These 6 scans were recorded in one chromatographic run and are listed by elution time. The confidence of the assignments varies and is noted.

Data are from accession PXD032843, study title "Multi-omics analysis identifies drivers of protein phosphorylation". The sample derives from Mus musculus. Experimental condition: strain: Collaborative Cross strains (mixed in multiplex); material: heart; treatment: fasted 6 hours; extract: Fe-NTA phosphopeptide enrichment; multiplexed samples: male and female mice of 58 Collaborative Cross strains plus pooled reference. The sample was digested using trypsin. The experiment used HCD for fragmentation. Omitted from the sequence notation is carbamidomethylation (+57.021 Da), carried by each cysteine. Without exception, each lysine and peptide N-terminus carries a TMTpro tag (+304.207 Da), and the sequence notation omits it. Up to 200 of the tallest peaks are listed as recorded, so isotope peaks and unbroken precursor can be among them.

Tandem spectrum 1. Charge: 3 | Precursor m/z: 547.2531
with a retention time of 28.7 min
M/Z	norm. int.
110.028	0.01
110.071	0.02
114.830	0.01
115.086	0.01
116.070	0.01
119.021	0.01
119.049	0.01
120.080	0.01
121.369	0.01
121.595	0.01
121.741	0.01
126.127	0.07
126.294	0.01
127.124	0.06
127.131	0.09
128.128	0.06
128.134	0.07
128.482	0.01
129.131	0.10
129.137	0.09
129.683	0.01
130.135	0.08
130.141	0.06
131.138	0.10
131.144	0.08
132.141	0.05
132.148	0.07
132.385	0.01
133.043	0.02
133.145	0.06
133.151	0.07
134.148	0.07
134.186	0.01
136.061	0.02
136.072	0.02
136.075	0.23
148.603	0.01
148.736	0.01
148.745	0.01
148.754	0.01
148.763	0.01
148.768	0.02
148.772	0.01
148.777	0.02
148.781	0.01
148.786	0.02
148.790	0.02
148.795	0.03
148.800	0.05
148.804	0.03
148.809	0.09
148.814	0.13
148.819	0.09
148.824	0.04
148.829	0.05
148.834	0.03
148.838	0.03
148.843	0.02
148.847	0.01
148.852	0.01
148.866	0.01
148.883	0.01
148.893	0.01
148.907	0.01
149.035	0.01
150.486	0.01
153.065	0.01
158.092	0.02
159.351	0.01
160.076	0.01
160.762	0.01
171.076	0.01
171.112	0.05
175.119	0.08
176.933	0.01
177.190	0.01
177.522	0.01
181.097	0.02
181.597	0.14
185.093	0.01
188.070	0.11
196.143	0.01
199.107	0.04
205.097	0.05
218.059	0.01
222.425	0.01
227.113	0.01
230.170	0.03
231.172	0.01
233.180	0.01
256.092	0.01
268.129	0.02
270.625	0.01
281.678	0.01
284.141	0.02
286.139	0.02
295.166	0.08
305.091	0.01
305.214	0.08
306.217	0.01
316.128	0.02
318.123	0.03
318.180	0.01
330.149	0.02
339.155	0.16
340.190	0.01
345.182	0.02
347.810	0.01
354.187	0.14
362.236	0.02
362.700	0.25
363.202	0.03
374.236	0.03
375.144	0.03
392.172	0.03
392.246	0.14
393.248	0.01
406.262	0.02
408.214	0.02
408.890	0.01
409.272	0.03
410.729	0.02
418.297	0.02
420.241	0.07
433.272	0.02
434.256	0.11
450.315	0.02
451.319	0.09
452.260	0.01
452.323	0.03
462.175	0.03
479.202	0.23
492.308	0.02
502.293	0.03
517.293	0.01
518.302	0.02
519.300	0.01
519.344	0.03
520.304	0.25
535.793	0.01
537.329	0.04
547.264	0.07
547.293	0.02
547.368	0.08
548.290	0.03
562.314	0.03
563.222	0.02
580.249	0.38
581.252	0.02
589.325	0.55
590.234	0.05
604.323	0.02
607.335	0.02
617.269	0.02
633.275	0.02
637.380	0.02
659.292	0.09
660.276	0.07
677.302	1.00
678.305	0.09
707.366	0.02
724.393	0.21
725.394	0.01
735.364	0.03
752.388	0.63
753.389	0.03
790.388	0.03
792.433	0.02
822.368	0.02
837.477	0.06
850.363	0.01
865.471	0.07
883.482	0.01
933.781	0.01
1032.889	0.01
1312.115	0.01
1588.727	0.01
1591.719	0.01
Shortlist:
  SQS(ph)YIPTSGCR (prob. 99%)
Annotated peaks:
ion	m/z
reporter	126.127
reporter	127.124
reporter	127.131
reporter	128.128
reporter	128.134
reporter	129.131
reporter	129.137
reporter	130.135
reporter	130.141
reporter	131.138
reporter	131.144
reporter	132.141
reporter	132.148
imm(C(cam))	133.043
reporter	133.145
reporter	133.151
reporter	134.148
imm(Y)	136.075
y1-17	158.092
PT-28 internal	171.112
y1	175.119
PT-18 internal	181.097
PT internal	199.107
GC internal	218.059
PTS-18 internal	268.129
PTS internal	286.139
SGC internal	305.091
cleaved tag	305.214
cleaved tag+i	306.217
y2-17	318.123
y6-18^2	330.149
y6^2	339.155
y3-17	375.144
y3	392.172
b1	392.246
b1+i	393.248
y4-17	462.175
y4	479.202
a2	492.308
b2-18	502.293
b2	520.304
y5-17	563.222
y5	580.249
y5+i	581.252
b3-98	589.325
y6-18	659.292
y6-17	660.276
y6	677.302
y6+i	678.305
b4-98	752.388
b4-98+i	753.389
y7	790.388
a4	822.368
b4	850.363
b5-98	865.471

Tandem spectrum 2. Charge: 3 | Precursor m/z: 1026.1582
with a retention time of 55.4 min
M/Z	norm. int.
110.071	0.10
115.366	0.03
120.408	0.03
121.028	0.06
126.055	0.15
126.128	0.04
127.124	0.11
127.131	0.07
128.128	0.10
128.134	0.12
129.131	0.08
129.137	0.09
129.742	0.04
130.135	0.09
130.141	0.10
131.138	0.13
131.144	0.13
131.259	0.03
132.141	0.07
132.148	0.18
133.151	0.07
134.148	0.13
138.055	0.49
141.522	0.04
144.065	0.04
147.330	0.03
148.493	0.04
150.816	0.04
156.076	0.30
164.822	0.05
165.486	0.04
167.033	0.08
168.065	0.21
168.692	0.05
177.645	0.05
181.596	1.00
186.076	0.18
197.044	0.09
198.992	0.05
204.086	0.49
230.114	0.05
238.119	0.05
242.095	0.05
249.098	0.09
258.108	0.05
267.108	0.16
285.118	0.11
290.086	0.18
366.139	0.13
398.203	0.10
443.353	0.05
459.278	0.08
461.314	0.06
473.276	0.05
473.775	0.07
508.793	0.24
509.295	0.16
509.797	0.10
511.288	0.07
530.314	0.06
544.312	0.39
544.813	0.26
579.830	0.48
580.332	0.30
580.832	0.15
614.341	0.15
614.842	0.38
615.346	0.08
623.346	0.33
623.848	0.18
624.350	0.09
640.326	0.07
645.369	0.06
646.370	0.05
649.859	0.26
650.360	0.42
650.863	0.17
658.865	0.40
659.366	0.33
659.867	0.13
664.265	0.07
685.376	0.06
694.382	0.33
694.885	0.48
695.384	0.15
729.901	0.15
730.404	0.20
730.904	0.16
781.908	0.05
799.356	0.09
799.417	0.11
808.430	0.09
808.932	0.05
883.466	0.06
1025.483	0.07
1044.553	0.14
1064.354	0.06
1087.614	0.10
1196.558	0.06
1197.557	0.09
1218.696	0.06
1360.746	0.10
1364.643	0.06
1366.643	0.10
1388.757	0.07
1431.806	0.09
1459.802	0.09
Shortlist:
  RPAASSAAAASAAASS(ph)PAGGGGEAQELLEH (prob. 80%)
  RPAASSAAAASAAAS(ph)SPAGGGGEAQELLEH (prob. 20%)
Localization is not certain.
Annotated peaks (top candidate):
ion	m/z
imm(H)	110.071
reporter	126.128
reporter	127.124
reporter	127.131
reporter	128.128
reporter	128.134
reporter	129.131
reporter	129.137
reporter	130.135
reporter	130.141
reporter	131.138
reporter	131.144
reporter	132.141
reporter	132.148
reporter	133.151
reporter	134.148
y1	156.076
AAS internal	230.114
QE internal	258.108
y2-18	267.108
y2	285.118
y3	398.203
b1	461.314
b7^2	473.276
b8^2	508.793
b8^2+i	509.295
b8^2+2i	509.797
y4	511.288
b9^2	544.312
b9^2+i	544.813
b10^2	579.830
b10^2+i	580.332
b10^2+2i	580.832
b11-18^2	614.341
b11^2	623.346
b11^2+i	623.848
b11^2+2i	624.350
y5	640.326
b12-18^2	649.859
b12^2	658.865
b12^2+i	659.366
b12^2+2i	659.867
b13-18^2	685.376
b13^2	694.382
b13^2+i	694.885
b13^2+2i	695.384
b14^2	729.901
b14^2+i	730.404
b14^2+2i	730.904
b9	1087.614
y12	1196.558
y14	1364.643

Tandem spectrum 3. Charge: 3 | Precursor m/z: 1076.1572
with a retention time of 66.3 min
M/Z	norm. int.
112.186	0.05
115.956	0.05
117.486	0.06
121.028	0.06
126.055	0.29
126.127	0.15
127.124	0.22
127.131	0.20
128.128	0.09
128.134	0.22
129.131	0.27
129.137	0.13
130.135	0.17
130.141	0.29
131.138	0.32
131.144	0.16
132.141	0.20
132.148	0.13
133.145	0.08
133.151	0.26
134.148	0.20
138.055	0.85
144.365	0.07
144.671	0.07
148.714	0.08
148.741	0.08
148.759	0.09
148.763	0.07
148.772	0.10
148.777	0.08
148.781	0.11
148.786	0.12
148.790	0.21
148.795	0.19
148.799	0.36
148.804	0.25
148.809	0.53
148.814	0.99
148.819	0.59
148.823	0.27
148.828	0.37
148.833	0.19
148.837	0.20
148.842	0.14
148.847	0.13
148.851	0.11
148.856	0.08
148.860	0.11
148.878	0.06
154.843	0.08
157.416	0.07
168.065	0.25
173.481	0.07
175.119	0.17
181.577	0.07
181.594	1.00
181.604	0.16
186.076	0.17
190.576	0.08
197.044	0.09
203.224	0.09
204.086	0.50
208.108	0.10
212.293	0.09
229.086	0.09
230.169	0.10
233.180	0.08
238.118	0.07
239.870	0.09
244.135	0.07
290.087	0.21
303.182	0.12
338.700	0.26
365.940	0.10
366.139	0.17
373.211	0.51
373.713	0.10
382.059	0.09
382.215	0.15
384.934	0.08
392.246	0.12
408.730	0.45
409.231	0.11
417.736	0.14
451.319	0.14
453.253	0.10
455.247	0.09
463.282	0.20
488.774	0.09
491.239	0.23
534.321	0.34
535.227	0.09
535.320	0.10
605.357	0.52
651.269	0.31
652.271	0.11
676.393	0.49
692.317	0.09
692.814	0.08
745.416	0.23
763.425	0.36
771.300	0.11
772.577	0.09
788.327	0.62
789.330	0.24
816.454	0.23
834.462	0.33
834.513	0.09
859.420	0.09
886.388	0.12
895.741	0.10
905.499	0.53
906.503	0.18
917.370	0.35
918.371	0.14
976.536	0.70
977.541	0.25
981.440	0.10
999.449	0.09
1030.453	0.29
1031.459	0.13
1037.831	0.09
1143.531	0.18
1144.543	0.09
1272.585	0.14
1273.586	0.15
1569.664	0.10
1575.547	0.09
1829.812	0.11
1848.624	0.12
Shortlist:
  SAAAASAAASS(ph)PAGGGGEAQELLEHCGVCR (prob. 85%)
  SAAAASAAAS(ph)SPAGGGGEAQELLEHCGVCR (prob. 15%)
Localization is not certain.
Annotated peaks (top candidate):
ion	m/z
reporter	126.127
reporter	127.124
reporter	127.131
reporter	128.128
reporter	128.134
reporter	129.131
reporter	129.137
reporter	130.135
reporter	130.141
reporter	131.138
reporter	131.144
reporter	132.141
reporter	132.148
reporter	133.145
reporter	133.151
reporter	134.148
y1	175.119
b1	392.246
b2	463.282
y4	491.239
b3	534.321
b3+i	535.320
b4	605.357
y5	651.269
y5+i	652.271
b5	676.393
b6-18	745.416
b6	763.425
y6-17	771.300
y6	788.327
y6+i	789.330
b7-18	816.454
b7	834.462
y16^2	886.388
b8	905.499
b8+i	906.503
y7	917.370
y7+i	918.371
b9	976.536
b9+i	977.541
y8	1030.453
y8+i	1031.459
y9	1143.531
y9+i	1144.543
y10	1272.585
y10+i	1273.586

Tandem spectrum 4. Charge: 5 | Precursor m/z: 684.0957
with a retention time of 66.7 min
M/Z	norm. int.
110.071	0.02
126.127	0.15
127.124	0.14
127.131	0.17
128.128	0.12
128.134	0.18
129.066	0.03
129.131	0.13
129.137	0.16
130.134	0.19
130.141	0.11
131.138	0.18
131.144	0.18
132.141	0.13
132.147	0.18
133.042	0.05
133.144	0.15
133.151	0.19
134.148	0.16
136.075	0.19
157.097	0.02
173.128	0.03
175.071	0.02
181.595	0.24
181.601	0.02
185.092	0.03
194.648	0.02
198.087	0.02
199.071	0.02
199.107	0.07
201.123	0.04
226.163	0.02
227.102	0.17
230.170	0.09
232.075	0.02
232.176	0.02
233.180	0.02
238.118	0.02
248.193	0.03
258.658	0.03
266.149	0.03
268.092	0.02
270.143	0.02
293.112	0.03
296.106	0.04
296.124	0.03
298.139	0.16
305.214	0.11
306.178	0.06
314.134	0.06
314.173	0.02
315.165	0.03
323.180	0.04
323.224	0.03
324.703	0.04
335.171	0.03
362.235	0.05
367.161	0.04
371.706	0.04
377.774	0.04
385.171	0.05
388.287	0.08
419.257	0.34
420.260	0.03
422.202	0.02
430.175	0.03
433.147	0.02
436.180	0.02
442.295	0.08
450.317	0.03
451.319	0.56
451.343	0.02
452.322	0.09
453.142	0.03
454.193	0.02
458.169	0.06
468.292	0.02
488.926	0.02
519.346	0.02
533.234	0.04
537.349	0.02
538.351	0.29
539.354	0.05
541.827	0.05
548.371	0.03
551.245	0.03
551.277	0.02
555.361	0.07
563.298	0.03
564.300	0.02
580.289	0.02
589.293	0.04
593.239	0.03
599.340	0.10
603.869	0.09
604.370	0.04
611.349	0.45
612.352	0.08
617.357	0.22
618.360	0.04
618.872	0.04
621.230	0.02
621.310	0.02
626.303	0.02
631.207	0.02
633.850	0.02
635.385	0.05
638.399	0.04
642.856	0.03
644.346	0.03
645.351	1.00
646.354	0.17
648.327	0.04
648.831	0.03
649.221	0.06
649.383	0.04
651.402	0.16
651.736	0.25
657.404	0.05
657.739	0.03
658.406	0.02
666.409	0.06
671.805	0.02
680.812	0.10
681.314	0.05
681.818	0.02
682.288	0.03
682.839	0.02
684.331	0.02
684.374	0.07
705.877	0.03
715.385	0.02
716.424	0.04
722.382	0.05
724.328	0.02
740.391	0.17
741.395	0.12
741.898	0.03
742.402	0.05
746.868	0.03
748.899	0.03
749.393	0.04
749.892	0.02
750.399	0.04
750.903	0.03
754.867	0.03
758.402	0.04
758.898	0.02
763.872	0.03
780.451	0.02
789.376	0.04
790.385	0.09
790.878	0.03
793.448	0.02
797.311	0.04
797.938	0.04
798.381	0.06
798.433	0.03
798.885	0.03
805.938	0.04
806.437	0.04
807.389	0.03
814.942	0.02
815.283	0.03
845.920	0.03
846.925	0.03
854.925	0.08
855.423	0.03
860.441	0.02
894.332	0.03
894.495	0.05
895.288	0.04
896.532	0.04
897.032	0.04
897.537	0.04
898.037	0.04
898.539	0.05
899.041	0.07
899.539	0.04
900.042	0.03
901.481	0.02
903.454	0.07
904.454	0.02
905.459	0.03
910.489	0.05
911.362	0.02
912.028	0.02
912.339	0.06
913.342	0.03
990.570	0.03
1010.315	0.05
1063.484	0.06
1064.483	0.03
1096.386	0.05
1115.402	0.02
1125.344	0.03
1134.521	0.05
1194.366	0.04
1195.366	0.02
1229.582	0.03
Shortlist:
  GGPEPPASSEMDDNSLS(ph)PEACYECK selected as M+1 (prob. 40%)
  GGPEPPAS(ph)SEMDDN(deam)SLSPEACYECK (prob. 20%)
  GGPEPPASS(ph)EMDDNSLSPEACYECK selected as M+1 (prob. 10%)
  GGPEPPAS(ph)SEMDDNSLSPEACYECK selected as M+1 (prob. 10%)
Annotated peaks (top candidate):
ion	m/z
reporter	126.127
reporter	127.124
reporter	127.131
reporter	128.128
reporter	128.134
reporter	129.131
reporter	129.137
reporter	130.134
reporter	130.141
reporter	131.138
reporter	131.144
reporter	132.141
reporter	132.147
imm(C(cam))	133.042
reporter	133.144
reporter	133.151
reporter	134.148
imm(Y)	136.075
y1^2	226.163
PPA internal	266.149
PEA internal	298.139
cleaved tag	305.214
y2^2	306.178
NSL internal	315.165
b1	362.235
b2	419.257
b2+i	420.260
y1	451.319
y1+i	452.322
CYE internal	453.142
PEAC internal	458.169
y2	611.349
y2+i	612.352
a4	617.357
a4+i	618.360
PEACY internal	621.230
b4	645.351
b4+i	646.354
y8-18^2	671.805
y8^2	680.812
y8^2+i	681.314
y8^2+2i	681.818
y3-18	722.382
y3	740.391
y3+i	741.395
y3+2i	742.402
y4	903.454
y4+i	904.454
y4+2i	905.459
b7	910.489
y5	1063.484
y5+i	1064.483
y6	1134.521

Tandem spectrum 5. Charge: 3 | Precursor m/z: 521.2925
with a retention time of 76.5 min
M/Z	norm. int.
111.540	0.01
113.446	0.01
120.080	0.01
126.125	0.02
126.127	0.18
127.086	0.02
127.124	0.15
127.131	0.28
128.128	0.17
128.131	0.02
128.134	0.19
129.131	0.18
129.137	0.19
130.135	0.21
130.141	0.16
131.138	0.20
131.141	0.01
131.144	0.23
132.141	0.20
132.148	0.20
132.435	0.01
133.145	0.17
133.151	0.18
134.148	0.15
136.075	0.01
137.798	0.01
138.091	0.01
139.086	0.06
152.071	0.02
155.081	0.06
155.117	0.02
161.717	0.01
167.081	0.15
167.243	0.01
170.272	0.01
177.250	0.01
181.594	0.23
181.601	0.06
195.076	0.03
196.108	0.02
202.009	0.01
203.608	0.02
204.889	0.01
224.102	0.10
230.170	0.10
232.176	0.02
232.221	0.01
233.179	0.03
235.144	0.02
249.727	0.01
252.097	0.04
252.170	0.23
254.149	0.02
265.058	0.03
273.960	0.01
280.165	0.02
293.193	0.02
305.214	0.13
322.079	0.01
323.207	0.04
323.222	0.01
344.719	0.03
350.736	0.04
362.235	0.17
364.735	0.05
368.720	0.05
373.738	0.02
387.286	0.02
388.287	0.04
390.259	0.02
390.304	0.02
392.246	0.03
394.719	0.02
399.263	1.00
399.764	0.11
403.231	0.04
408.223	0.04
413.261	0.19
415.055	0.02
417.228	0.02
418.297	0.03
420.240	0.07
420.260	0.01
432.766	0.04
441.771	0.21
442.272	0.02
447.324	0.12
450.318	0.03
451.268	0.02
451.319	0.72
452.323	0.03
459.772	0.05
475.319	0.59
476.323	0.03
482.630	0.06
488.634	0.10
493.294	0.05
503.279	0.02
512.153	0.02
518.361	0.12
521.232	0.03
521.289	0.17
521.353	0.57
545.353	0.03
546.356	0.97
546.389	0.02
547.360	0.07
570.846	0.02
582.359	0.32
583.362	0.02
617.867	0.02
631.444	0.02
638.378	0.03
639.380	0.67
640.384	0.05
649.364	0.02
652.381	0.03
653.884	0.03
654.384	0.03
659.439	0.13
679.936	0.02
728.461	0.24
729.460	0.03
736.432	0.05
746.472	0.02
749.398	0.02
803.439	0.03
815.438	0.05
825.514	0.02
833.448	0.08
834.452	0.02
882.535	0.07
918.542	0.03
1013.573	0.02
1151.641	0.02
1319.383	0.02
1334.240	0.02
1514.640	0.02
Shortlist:
  GLAIS(ph)PGMK (prob. 99%)
Annotated peaks:
ion	m/z
reporter	126.125
reporter	126.127
PG-28 internal	127.086
reporter	127.124
reporter	127.131
reporter	128.128
reporter	128.131
reporter	128.134
reporter	129.131
reporter	129.137
reporter	130.135
reporter	130.141
reporter	131.138
reporter	131.141
reporter	131.144
reporter	132.141
reporter	132.148
reporter	133.145
reporter	133.151
reporter	134.148
PG internal	155.081
S(ph)P internal	265.058
cleaved tag	305.214
S(ph)PG internal	322.079
b1	362.235
y4^2	368.720
y5-98^2	403.231
a2	447.324
y1	451.319
y1+i	452.323
y6-98^2	459.772
b2	475.319
b2+i	476.323
p-98^3	488.634
a3	518.361
p^3	521.289
b3	546.356
b3+i	547.360
y2	582.359
y2+i	583.362
a4	631.444
y3	639.380
y3+i	640.384
b4	659.439
b5-98	728.461
b5-98+i	729.460
y4	736.432
b6-98	825.514
b7-98	882.535
y6-98	918.542
b8-98	1013.573

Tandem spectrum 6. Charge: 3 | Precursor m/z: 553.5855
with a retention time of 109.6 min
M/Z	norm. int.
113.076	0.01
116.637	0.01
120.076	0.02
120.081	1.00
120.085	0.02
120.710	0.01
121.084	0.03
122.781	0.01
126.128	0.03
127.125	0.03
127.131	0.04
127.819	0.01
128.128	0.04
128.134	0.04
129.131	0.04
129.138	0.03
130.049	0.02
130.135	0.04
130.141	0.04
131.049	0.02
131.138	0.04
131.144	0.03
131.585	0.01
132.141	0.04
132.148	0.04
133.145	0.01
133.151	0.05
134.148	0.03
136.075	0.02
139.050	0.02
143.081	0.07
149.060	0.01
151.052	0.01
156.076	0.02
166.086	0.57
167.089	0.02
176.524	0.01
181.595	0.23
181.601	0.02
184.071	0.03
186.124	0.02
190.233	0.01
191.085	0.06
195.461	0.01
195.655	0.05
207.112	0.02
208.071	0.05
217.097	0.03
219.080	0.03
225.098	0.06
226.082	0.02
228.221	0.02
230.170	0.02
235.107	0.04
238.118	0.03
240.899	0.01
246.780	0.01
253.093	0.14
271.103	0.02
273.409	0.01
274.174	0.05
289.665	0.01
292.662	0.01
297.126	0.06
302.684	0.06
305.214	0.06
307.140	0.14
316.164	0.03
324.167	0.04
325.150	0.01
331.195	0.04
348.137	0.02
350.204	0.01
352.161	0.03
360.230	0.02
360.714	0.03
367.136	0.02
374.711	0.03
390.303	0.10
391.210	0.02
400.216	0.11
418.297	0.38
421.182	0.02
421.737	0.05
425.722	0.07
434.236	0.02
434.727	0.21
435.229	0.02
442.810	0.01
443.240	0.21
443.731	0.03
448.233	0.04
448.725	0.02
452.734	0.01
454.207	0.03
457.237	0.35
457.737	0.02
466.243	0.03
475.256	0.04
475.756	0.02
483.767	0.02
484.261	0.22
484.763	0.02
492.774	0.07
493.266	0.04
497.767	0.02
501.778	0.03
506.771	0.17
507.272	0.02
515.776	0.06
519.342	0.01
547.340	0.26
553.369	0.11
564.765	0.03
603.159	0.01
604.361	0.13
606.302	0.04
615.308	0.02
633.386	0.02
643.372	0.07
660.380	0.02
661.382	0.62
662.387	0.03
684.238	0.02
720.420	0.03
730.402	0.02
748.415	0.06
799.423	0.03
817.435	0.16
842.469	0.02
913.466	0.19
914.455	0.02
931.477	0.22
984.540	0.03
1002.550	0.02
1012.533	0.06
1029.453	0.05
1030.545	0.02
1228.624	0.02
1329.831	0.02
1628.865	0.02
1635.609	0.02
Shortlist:
  IEGGSS(ph)NVFSMF (prob. 99%)
Annotated peaks:
ion	m/z
imm(F)	120.081
imm(F)+i	121.084
reporter	126.128
reporter	127.125
reporter	127.131
reporter	128.128
reporter	128.134
reporter	129.131
reporter	129.138
reporter	130.135
reporter	130.141
reporter	131.138
reporter	131.144
reporter	132.141
reporter	132.148
reporter	133.145
reporter	133.151
reporter	134.148
y1	166.086
y1+i	167.089
SM-28 internal	191.085
FS-28 internal	207.112
FS-18 internal	217.097
SM internal	219.080
FS internal	235.107
y2	297.126
cleaved tag	305.214
a1	390.303
b1	418.297
a2	519.342
b2	547.340
b3	604.361
a4	633.386
b4-18	643.372
b4	661.382
b4+i	662.387
a5	720.420
b5-18	730.402
b5	748.415
b6-98	817.435
b7-98	931.477
b7	1029.453
b8-98	1030.545